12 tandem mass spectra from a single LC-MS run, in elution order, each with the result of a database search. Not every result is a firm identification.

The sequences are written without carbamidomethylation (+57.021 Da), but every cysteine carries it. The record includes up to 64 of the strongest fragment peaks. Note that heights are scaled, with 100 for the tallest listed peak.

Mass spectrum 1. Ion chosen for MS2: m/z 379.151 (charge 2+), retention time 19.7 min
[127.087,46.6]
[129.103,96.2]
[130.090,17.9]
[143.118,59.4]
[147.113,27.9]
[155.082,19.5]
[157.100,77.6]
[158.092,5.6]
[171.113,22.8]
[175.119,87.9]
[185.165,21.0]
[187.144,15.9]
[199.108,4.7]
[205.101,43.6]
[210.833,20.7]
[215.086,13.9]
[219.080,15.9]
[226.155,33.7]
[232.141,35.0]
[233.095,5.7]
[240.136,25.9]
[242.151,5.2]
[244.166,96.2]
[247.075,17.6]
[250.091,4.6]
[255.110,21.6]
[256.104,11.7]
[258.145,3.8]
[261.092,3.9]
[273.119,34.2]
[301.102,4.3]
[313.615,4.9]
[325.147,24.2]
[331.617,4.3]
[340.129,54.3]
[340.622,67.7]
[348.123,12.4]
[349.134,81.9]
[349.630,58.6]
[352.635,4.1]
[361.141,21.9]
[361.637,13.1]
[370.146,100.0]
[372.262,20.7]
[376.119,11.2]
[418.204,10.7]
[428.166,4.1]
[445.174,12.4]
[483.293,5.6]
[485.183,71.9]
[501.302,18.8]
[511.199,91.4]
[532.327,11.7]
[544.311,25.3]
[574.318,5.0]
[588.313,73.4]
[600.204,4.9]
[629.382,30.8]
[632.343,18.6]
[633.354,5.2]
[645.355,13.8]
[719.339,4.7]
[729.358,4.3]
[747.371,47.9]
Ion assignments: no ion series assigned
Plausible peptides: no confident match
Precursor neutral mass: 756.287 Da

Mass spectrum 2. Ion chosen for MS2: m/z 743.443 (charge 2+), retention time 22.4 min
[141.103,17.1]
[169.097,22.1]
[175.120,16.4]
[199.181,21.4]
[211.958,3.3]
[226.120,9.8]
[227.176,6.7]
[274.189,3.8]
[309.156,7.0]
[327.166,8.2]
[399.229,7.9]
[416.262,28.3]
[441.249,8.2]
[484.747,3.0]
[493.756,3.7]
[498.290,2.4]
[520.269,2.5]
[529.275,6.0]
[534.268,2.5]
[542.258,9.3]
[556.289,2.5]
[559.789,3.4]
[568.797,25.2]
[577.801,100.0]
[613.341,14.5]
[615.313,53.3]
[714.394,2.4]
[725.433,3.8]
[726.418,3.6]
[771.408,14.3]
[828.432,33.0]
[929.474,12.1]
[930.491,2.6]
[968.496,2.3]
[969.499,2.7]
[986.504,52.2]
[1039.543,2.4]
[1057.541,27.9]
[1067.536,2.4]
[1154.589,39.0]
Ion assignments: no ion series assigned
Plausible peptides: no reliable match
Precursor neutral mass: 1484.871 Da

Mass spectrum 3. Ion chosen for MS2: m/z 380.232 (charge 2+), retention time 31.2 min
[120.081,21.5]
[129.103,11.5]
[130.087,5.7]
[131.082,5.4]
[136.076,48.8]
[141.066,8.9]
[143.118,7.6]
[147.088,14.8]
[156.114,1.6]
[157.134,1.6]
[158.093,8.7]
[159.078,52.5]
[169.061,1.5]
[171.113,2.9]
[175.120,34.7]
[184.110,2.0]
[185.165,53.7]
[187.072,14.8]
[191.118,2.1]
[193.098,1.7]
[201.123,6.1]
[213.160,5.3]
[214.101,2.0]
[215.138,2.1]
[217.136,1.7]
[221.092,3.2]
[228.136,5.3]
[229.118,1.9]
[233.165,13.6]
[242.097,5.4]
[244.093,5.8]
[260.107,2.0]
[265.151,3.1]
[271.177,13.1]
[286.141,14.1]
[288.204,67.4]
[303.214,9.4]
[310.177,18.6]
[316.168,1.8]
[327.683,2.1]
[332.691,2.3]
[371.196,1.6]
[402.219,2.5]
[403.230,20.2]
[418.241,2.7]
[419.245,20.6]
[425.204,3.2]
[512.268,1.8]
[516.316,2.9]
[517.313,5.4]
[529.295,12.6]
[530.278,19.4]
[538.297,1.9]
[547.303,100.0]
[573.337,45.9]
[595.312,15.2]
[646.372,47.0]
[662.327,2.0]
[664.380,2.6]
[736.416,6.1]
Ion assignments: y(1) (175.120); y(2) (288.204); y(5) (547.303); y(6) (646.372); b(2) (213.160); y(1)-NH3 (158.093); y(2)-NH3 (271.177); y(5)-NH3 (530.278); a(2) (185.165); MGA internal (260.107)
Plausible peptides:
* IVMGALR - 0.45
* something else - 0.55
Precursor neutral mass: 758.449 Da

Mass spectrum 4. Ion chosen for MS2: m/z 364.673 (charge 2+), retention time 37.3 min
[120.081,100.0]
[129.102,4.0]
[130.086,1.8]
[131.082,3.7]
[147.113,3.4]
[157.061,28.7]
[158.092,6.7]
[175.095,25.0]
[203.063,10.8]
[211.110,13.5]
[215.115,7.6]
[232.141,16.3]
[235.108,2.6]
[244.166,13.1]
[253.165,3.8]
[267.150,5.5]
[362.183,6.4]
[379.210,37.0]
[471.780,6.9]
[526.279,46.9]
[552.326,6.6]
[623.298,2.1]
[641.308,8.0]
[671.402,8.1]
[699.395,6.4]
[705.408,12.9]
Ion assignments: no ion series assigned
Plausible peptides: unknown
Precursor neutral mass: 727.331 Da

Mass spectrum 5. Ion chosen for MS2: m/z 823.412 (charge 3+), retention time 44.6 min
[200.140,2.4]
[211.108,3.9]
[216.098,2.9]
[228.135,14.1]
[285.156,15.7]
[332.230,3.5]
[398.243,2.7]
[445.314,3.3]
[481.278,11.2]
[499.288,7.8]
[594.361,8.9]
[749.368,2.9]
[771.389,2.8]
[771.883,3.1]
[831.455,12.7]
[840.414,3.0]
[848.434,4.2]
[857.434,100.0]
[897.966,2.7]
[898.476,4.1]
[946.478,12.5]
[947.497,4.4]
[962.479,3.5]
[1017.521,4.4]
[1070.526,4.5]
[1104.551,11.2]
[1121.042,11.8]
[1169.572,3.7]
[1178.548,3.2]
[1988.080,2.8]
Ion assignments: no ion series assigned
Plausible peptides: no peptide assigned
Precursor neutral mass: 2467.214 Da

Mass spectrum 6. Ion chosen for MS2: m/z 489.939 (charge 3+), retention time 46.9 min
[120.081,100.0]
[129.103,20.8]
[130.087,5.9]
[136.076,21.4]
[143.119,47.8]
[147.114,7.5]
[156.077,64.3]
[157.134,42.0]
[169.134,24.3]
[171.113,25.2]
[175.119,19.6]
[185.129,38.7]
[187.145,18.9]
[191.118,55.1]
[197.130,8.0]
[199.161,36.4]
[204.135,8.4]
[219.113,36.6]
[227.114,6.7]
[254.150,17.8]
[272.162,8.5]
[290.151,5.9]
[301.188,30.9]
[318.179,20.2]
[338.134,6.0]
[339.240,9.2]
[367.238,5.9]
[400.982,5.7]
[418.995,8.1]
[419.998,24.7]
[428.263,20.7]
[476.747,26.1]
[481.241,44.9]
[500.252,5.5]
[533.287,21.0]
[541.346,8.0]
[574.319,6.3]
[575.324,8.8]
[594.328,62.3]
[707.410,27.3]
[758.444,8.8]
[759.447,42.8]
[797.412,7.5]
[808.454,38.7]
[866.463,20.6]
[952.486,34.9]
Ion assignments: no ion series assigned
Plausible peptides: unassigned
Precursor neutral mass: 1466.795 Da

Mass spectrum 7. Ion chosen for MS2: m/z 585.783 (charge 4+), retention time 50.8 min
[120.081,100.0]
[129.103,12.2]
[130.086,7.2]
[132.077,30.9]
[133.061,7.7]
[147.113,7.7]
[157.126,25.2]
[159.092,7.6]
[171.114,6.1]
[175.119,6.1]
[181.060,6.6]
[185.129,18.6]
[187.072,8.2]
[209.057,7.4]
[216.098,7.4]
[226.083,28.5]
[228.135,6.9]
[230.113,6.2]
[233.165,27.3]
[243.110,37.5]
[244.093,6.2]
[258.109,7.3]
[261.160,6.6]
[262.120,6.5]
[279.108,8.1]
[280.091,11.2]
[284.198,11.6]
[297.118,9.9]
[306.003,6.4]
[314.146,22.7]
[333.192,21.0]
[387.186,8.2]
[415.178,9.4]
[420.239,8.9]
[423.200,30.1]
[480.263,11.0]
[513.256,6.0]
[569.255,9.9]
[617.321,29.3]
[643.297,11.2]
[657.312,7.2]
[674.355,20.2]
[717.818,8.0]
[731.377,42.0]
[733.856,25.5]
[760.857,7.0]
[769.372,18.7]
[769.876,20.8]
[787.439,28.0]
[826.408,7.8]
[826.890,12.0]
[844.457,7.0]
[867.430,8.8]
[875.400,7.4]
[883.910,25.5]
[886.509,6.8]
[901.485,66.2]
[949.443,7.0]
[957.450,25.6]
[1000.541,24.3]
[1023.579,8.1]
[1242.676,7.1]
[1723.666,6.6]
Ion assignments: no ion series assigned
Plausible peptides: no peptide assigned
Precursor neutral mass: 2339.103 Da

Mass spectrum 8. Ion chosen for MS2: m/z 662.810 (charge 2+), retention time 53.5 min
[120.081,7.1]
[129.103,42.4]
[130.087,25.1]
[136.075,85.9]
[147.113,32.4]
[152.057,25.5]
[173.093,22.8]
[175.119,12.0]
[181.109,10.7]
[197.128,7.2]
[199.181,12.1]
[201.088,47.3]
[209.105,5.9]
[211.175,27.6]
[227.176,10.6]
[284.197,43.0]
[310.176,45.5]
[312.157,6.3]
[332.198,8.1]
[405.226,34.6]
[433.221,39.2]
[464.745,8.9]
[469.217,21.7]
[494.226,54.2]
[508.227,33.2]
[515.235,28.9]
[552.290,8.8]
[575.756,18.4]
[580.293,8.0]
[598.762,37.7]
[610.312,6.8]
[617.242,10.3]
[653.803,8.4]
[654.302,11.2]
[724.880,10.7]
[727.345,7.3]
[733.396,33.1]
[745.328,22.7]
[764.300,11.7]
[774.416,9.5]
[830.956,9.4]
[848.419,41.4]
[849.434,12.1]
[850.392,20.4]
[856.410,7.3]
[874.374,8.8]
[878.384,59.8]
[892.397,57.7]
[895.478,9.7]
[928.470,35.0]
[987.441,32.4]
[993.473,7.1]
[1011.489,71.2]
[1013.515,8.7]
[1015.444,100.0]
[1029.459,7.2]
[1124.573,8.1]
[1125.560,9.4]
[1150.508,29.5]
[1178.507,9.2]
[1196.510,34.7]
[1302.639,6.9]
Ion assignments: no ion series assigned
Plausible peptides: no reliable match
Precursor neutral mass: 1323.605 Da

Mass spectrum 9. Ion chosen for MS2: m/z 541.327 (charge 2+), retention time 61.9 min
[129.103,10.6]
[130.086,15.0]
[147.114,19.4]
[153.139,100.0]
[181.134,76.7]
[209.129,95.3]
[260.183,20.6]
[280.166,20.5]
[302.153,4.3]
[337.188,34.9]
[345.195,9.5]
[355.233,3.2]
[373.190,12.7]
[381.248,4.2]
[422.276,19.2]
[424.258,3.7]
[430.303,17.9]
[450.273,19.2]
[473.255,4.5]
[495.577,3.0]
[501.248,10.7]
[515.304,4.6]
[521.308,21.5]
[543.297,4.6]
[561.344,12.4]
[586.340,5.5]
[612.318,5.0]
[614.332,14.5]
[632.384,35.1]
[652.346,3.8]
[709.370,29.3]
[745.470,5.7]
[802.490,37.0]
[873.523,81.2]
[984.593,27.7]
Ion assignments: no ion series assigned
Plausible peptides: no reliable match
Precursor neutral mass: 1080.639 Da

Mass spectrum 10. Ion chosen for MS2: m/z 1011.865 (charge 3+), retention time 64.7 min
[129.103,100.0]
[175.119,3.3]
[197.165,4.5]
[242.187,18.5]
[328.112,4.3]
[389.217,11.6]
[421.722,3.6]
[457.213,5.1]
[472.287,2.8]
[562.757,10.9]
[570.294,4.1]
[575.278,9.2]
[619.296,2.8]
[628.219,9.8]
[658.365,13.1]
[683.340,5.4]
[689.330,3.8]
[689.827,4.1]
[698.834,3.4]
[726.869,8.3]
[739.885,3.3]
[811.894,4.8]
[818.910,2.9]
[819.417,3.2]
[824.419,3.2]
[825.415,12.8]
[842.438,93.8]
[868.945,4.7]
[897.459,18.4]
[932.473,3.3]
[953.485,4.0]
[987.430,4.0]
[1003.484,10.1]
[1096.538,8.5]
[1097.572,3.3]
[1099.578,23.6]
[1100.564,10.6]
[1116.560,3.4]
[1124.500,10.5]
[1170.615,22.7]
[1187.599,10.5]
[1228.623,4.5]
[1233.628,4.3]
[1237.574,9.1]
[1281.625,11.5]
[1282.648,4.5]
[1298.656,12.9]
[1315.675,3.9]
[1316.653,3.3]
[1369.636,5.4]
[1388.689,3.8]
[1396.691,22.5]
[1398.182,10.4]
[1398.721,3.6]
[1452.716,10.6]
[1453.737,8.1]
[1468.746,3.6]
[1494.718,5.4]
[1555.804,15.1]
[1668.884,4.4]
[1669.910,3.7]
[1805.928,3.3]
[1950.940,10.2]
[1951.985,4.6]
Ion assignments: no ion series assigned
Plausible peptides: not identified
Precursor neutral mass: 3032.573 Da

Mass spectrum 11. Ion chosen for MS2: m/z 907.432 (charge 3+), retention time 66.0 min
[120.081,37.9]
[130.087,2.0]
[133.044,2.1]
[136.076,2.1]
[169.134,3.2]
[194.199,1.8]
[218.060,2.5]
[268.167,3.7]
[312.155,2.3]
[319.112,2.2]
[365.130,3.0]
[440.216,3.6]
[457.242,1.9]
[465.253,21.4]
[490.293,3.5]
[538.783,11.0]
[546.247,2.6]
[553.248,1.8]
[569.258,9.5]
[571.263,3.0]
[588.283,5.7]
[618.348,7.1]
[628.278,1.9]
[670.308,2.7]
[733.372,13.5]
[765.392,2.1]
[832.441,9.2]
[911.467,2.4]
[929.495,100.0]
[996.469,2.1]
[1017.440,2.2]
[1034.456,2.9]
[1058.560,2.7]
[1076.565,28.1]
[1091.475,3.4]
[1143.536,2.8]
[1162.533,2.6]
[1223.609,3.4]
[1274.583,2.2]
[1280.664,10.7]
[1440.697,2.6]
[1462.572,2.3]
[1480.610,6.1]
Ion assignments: no ion series assigned
Plausible peptides: no peptide assigned
Precursor neutral mass: 2719.274 Da

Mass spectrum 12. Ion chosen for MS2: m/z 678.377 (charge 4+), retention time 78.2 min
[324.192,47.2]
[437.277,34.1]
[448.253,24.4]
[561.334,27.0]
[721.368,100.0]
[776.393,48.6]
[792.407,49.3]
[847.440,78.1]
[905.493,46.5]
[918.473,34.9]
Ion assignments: no ion series assigned
Plausible peptides: unassigned
Precursor neutral mass: 2709.479 Da

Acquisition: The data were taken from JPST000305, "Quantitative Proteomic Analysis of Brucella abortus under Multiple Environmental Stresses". This sample is of Brucella abortus origin. Brucella abortus was exposed for 3 h to seven single stresses (serum, nutrient starvation, acid/heat/salt/osmotic, peroxide/nitric oxide, oxygen deficiency, iron limitation, polymyxin B) and a combined multi-stress, then compared with a control grown in tryptic soy broth. Label-free proteomics quantified the proteome changes, with two biological and two technical replicates per condition. The protease here was trypsin. The mass spectrometer used for acquisition was Q Exactive.